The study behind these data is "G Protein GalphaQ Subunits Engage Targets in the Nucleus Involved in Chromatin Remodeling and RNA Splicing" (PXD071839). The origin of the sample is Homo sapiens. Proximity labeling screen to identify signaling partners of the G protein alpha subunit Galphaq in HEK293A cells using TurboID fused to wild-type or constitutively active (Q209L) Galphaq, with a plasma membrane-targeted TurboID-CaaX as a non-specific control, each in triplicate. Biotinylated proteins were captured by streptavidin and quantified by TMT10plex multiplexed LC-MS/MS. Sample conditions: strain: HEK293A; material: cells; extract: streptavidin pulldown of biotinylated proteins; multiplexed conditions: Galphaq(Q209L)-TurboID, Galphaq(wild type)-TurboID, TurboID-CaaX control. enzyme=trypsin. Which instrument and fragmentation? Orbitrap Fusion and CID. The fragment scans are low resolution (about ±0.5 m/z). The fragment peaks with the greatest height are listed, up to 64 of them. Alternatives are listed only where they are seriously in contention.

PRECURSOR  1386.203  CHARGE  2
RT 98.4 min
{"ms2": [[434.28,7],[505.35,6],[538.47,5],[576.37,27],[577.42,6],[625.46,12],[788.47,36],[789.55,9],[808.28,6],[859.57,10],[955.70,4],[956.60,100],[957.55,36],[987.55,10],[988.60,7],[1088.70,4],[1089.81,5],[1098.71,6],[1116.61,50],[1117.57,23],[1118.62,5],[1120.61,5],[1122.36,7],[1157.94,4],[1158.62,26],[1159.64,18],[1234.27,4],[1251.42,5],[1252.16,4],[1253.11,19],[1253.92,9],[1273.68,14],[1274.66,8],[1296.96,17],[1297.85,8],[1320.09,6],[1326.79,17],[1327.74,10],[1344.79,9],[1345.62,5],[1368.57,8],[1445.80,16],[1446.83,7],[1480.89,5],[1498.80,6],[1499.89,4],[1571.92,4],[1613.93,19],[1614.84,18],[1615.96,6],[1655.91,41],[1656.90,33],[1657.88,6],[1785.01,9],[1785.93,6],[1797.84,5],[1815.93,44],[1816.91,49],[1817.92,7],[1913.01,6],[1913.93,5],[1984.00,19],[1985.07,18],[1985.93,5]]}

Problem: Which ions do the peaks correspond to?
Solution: 434.28 = b1; 505.35 = b2; 538.47 = y2; 576.37 = b3; 577.42 = b3 isotope; 625.46 = y3; 788.47 = y4 or b5; 859.57 = y5 or b6; 956.60 = y6; 957.55 = y6 isotope; 987.55 = b8; 988.60 = b8 isotope; 1088.70 = a9; 1116.61 = b9; 1117.57 = b9 isotope; 1158.62 = y8; 1159.64 = y8 isotope; 1273.68 = y9; 1274.66 = y9 isotope; 1326.79 = b11; 1344.79 = y10; 1345.62 = y10 isotope; 1445.80 = y11; 1446.83 = y11 isotope; 1480.89 = b13-H2O; 1498.80 = b13; 1499.89 = b13 isotope; 1613.93 = b14; 1614.84 = b14 isotope; 1655.91 = y13; 1656.90 = y13 isotope; 1785.01 = y14; 1785.93 = y14 isotope; 1797.84 = b16-H2O; 1815.93 = b16; 1816.91 = b16 isotope; 1984.00 = y17 or b18

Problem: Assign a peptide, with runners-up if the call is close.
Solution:
  (tmtpro)-EAAPDAGAEPITADSDPAYSSK(tmtpro) (confidence 99%)

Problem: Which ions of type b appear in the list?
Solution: b1, b2, b3, b8, b9, b11, b13, b14 and b16.

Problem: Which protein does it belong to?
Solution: Cell cycle and apoptosis regulator protein 2 (CCAR2, Q8N163), residues 288 to 309.

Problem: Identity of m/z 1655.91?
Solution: You are looking at y13 at m/z 1655.91, which corresponds to the last 13 residues (PITADSDPAYSSK), charge 1+.

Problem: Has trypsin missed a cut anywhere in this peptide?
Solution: None present.